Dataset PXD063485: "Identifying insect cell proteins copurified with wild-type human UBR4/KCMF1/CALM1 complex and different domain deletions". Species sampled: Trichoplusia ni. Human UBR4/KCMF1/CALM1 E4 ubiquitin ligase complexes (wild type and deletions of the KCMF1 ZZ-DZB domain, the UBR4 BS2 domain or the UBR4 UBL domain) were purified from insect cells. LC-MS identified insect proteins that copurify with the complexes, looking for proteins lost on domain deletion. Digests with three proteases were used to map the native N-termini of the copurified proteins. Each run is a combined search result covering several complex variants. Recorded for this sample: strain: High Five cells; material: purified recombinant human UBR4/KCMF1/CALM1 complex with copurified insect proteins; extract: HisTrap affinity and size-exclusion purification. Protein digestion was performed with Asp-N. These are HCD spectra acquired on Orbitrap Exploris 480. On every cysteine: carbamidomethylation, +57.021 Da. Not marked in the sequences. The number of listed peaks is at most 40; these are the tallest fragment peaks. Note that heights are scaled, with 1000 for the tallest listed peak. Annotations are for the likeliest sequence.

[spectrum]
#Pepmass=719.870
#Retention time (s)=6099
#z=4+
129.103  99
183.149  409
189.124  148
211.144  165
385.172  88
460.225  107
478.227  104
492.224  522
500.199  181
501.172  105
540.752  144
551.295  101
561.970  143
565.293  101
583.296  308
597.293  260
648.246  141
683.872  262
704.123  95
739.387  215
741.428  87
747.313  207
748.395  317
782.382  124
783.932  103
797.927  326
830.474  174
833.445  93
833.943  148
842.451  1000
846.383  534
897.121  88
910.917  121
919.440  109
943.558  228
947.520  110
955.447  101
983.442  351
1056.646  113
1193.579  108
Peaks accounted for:
m/z 189.124: y2+ +VA
m/z 830.474: y7+
m/z 943.558: y8+ +I
m/z 1056.646: y9+ +L
m/z 842.451: y15++
m/z 561.970: y15+++
m/z 947.520: y17++ +PL
m/z 501.172: b4+
m/z 648.246: b5+ +F
m/z 747.313: b6+ +V
m/z 846.383: b7+ +V
m/z 983.442: b8+ +H
m/z 492.224: b8++
m/z 540.752: b9++ +P
m/z 1193.579: b10+ +L
m/z 597.293: b10++
m/z 910.917: b16++
m/z 833.445: y15-H2O++
m/z 833.943: y15-NH3++
m/z 782.382: b7-CH4SO+
m/z 919.440: b8-CH4SO+
m/z 955.447: a8+
m/z 183.149: int. PL-CO
m/z 211.144: int. PL
m/z 385.172: int. PGTE
m/z 500.199: int. PGTED
Suggested sequence: (+42.01)-SSM(+15.99)HFVVHPLPGTEDQLIDRLKEVA
Confidence in the match: high
Not ruled out: nothing close
Matched intensity: 72%
Bonds covered: 11 of 24
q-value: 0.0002
Protein match: HECT-type E3 ubiquitin transferase (LOC113492745, A0A7E5VD20)
Position in protein: 2-26
Neutral mass: 2875.451 Da
Order taken from the database: S1-H4, P11-Q16, D19-E23, V24-A25